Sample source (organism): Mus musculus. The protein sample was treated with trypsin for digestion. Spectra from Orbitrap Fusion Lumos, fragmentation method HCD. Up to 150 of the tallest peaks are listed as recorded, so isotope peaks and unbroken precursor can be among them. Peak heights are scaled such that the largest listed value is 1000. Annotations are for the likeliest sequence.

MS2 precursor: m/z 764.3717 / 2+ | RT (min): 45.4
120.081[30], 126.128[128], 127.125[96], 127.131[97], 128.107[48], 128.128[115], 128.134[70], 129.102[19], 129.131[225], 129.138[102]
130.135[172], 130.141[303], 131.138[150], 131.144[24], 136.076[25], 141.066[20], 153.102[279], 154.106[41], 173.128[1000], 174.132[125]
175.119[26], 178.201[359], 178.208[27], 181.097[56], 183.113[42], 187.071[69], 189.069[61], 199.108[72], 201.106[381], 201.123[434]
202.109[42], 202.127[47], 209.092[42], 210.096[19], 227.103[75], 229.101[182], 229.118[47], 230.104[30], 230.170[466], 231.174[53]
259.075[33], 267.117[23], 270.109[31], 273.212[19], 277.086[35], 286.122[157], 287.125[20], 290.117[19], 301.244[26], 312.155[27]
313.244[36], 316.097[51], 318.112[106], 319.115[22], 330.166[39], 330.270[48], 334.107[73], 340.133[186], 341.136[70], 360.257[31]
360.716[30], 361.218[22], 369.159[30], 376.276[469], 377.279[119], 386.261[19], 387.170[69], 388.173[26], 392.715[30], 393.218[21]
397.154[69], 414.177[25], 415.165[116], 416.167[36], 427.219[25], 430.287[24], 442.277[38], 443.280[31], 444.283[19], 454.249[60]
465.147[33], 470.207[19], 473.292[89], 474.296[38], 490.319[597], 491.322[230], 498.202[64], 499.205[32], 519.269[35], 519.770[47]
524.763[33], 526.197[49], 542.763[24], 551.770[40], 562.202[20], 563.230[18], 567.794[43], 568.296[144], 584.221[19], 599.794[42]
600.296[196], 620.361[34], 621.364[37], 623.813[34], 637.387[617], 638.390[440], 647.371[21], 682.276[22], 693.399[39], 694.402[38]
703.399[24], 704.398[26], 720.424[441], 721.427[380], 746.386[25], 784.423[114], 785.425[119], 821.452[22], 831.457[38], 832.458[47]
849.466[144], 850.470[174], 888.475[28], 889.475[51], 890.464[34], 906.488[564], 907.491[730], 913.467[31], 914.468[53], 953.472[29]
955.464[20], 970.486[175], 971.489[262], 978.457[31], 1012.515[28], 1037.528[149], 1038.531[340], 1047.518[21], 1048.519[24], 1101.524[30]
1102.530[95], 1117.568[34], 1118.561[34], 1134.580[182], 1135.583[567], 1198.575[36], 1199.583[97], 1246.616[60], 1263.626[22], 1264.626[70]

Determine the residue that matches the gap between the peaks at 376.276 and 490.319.
The gap is 114.043, which matches asparagine (N), residue mass 114.043.

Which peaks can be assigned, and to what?
376.276	y1 +K(tmt)
490.319	y2 +N
637.387	y3 +F
784.423	y4 +M(ox)
913.467	y5 +E
970.486	y6 +G
1101.524	y7 +M
1198.575	y8 +P
599.794	y8^2
201.123	b2 +TV
330.166	b3 +E
427.219	b4 +P
473.292	y2-17
620.361	y3-17
720.424	y4-64
849.466	y5-64
906.488	y6-64
1037.528	y7-64
1134.580	y8-64
567.794	y8-64^2
1263.626	y9-64
183.113	b2-18
312.155	b3-18
173.128	a2
286.122	PMG internal
316.097	GEM(ox)-18 internal
318.112	MGE internal
334.107	GEM(ox) internal
415.165	EPMG internal
465.147	MGEM(ox) internal
562.202	PMGEM(ox) internal
120.081	imm F
230.170	intact tag
126.128	reporter
127.125	reporter
127.131	reporter
128.128	reporter
128.134	reporter
129.131	reporter
129.138	reporter
130.135	reporter
130.141	reporter
131.138	reporter
131.144	reporter
174.132	a2 iso1
202.127	b2 iso1
231.174	intact tag iso1
287.125	PMG internal iso1
319.115	MGE internal iso1
377.279	y1 iso1
416.167	EPMG internal iso1
474.296	y2-17 iso1
491.322	y2 iso1
638.390	y3 iso1
721.427	y4-64 iso1

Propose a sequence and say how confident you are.
- TVEPMGEM(ox)FNK(tmt) | 99%

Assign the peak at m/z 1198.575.
The peak at m/z 1198.575 is y8: the last 8 residues (PMGEMFNK), charge 1+.